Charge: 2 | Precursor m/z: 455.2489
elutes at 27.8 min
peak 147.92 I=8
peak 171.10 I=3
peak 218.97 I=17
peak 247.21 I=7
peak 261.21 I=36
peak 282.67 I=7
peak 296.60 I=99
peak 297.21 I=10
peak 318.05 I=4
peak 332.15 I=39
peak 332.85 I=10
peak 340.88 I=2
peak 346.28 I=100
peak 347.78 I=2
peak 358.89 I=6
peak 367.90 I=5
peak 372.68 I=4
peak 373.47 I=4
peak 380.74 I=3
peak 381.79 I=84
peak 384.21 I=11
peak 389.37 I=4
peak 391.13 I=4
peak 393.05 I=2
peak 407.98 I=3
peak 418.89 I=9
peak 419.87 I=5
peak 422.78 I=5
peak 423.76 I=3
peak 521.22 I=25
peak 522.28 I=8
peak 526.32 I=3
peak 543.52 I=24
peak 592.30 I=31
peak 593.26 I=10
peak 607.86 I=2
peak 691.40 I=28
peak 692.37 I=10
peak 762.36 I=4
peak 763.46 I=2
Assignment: RVQHAVAE (99%)
Theoretical neutral mass: 908.4828 Da
Bond coverage: 5 of 7
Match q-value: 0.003
From protein: Eukaryotic translation initiation factor 3 subunit G (tif35, P78795)
Location: 60-67
Precursor neutral mass: 908.483 Da
Order not shown by the fragments: R1-Q3
Matched peaks: y(1) 147.92, y(2) 218.97, y(3) 318.05, y(5) 526.32, b(3) 384.21, b(4) 521.22, b(4)^2 261.21, b(5) 592.30, b(5)^2 296.60, b(6) 691.40, b(6)^2 346.28, b(7) 762.36, b(7)^2 381.79, b(4) M+1 522.28, b(5) M+1 593.26, b(6) M+1 692.37, b(7) M+1 763.46

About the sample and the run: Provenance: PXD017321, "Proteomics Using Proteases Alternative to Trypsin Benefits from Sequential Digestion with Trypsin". Biological source: Schizosaccharomyces pombe OY26. Sample conditions: strain: oy26; material: whole cell lysate; extract: in-gel digest with GluC. The proteins were cleaved with Glu-C. The mass spectrometer used was LTQ Orbitrap Elite, with CID as the fragmentation method. Fragment masses are of low resolution, good to about 0.5 m/z.